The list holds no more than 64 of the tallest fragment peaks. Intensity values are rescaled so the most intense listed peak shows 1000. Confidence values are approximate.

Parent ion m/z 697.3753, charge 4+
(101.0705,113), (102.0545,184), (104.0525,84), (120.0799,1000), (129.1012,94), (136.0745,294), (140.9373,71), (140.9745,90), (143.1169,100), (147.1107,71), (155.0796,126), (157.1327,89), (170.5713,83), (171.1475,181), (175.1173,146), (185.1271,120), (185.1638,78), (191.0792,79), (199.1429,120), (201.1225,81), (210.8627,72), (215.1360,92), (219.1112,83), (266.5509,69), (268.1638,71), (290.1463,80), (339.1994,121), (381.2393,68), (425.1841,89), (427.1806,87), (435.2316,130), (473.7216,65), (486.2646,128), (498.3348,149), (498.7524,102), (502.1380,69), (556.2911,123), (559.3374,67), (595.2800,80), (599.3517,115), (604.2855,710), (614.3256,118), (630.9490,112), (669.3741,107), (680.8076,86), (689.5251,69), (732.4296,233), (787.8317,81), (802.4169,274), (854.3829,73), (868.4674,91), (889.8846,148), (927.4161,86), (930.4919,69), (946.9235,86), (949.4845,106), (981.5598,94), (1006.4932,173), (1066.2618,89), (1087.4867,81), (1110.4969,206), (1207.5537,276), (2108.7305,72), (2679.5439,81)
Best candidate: IAELEIIQAPGLAFLPPATYQDYPR [high]
PTMs: none
Formula: C131H200N30O37
Precursor error: +1.1 ppm
Cleavages seen: 8 of 24
Protein match: PPIase cyclophilin-type domain-containing protein (AXG93_2884s1190, A0A176WNB5)
Protein positions: 250-274
Labelled peaks: 101.0705 (Imm-Q), 102.0545 (Imm-E), 120.0799 (Imm-F), 136.0745 (Imm-Y), 157.1327 (a2+), 175.1173 (y1+), 185.1271 (b2+), 268.1638 (int PGL), 339.1994 (int APGL), 435.2316 (y3+), 486.2646 (int PGLAF), 556.2911 (b5+), 595.2800 (y10-H2O++), 599.3517 (int PGLAFL), 604.2855 (y10++), 669.3741 (b6+), 981.5598 (b9+), 1110.4969 (y9+), 1207.5537 (y10+)

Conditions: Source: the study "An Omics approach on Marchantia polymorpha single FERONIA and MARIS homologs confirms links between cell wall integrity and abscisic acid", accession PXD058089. The sample analysed here came from Marchantia polymorpha. The sample: run type: fraction series; material: thallus with rhizoids; pooled conditions: Tak-1, Tak-2, Mpfer-1, Mpmri-1; extract: strong cation exchange fractionation; fraction: SCX fraction 7. The enzyme used for digestion was trypsin. The instrument in this experiment was Q Exactive Plus; ions were fragmented by HCD.